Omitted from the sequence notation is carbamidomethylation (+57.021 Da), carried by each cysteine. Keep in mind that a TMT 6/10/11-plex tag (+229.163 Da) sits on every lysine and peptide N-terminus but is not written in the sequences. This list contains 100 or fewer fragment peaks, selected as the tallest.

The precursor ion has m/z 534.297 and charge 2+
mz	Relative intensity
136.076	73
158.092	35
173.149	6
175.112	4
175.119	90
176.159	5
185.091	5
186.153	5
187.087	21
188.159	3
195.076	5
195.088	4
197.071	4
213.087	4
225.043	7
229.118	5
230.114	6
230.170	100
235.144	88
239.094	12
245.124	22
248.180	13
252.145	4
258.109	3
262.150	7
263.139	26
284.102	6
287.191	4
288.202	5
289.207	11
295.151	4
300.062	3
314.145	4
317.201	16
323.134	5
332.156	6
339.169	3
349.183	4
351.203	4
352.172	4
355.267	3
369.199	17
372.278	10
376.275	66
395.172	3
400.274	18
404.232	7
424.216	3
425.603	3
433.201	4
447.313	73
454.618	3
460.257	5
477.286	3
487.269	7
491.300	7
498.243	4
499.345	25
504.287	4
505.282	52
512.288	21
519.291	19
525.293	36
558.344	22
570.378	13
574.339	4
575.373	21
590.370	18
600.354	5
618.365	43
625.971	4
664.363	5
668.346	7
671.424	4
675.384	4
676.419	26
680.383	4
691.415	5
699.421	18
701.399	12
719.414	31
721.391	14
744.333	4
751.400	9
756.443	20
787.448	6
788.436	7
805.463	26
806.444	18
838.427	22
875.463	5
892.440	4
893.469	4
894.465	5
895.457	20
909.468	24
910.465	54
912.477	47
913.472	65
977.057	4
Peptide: SSTLTSSR - 99%
Modifications: only the fixed ones
Molecular formula: C40[13C]4H79N12[15N]O17
Calculated mass: 1066.5821 Da
Intensity explained: 34%
Bonds covered: 7 of 7
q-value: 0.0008
Source protein: Tyrosine-protein kinase ABL1 (ABL1, P00519)
Species: Homo sapiens
Neutral mass: 1066.579 Da
Residues the ladder does not order: none
Identified fragments: y1 at 175.12; y2 at 262.15; y3 at 349.18; y6 at 664.36; y7 at 751.40; b1 at 317.20; b2 at 404.23; b3 at 505.28; b4 at 618.37; b5 at 719.41; b6 at 806.44; b7 at 893.47; y1-NH3 at 158.09; y2-NH3 at 245.12; y3-NH3 at 332.16; y4-NH3 at 433.20; b3-H2O at 487.27; b4-H2O at 600.35; b5-H2O at 701.40; b6-H2O at 788.44; b7-H2O at 875.46; a1 at 289.21; a3 at 477.29; a4 at 590.37; a5 at 691.42; p-H2O++ at 525.29; intact tag at 230.17
Likely also present: GLVAEGHR [z=2] - y3 at 369.20; b2 at 400.27; y4 at 498.24; b3 at 499.35; b4 at 570.38; y6 at 668.35; b5 at 699.42; b6 at 756.44

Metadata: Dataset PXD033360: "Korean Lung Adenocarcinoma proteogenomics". The sample comes from Homo sapiens. Proteogenomic study of lung adenocarcinoma in never-smokers lacking EGFR and ALK alterations, integrating genome, transcriptome and TMT-based proteome and phosphoproteome of tumors and adjacent normal tissue. Tumors were classified into proliferation, immune, angiogenesis and metabolism subgroups with distinct outcomes. Each run is one high-pH fraction of a TMT 10-plex set mixing several patients' samples. Protease used: trypsin. Instrument used: Q Exactive. Fragmentation used: HCD.